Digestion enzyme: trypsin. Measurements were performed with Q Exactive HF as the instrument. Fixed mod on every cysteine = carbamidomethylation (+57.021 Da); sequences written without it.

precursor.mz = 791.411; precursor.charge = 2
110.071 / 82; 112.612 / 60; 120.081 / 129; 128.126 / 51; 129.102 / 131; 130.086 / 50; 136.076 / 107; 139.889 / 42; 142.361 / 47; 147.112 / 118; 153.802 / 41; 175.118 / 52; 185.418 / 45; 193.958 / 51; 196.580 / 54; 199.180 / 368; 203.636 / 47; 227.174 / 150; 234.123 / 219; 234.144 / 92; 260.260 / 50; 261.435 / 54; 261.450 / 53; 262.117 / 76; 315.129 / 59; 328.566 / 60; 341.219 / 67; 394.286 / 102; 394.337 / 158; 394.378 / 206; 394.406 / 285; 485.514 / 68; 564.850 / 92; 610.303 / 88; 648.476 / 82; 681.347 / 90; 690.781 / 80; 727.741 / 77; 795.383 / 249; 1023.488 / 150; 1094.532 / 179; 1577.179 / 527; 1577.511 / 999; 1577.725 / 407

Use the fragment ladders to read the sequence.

The precursor sits at m/z 791.411 with charge 2+, so the neutral mass is 1580.807 Da.

The y-ion series, read from the C-terminus, with a start of 19.018 (water plus a proton):
y1 147.112: +128.094 = K
y2 234.144: +87.032 = S
y? 610.303: +376.159 = a stretch of undetermined residues
y? 681.347: +71.044 = A
y? 795.383: +114.036 = N
y? 1023.488: +228.105 = possibly D + L/I, or E + V, or M + P, or N + N (order not shown)
y? 1094.532: +71.044 = A
Final y -> MH+: 487.28 = a stretch of undetermined residues

The b series goes from the N-terminus, and its starting value is a proton (1.007):
b2 227.174: +226.167 = a gap consistent with L/I + L/I
b3 341.219: +114.045 = N

From b 341.219, y 1094.532 and the neutral mass: 147.07 = F

Together the steps give {226.167}NFA{228.105}NA{376.159}SK, with each open stretch written as its mass.

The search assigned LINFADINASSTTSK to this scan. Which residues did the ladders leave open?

226.167 = LI (calculated 226.168)
228.105 = DI (calculated 228.111)
376.159 = SSTT (calculated 376.159)
Calculated mass 1580.805 Da; observed 1580.807 Da.

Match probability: 0.99
Assignments:
F immonium: 120.081
y1-H2O+: 129.102
y1-NH3+: 130.086
y1+: 147.112
a2+: 199.180
b2+: 227.174
y2+: 234.144
b3+: 341.219
y6+: 610.303
y7+: 681.347
y8+: 795.383
y10+: 1023.488
y11+: 1094.532